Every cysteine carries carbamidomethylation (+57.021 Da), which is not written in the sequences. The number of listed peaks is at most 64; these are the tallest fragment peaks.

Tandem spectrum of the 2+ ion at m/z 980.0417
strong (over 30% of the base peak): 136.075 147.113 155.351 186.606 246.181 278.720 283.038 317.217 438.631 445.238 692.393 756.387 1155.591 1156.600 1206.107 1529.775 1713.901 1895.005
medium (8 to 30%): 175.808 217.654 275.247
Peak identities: 147.11: y1; 246.18: y2; 317.22: y3; 756.39: b15-H2O(2+); 1529.78: b15; 1713.90: b17
Candidate: GSLSEEAVRDLTVATIAVK [toss-up]

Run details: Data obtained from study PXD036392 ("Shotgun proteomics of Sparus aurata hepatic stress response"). Sample origin: Sparus aurata. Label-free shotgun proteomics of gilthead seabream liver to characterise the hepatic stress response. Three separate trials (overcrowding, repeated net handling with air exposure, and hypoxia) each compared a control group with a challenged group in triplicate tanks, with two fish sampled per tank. Proteins were cut into peptides with trypsin. The mass spectrometer was Q Exactive.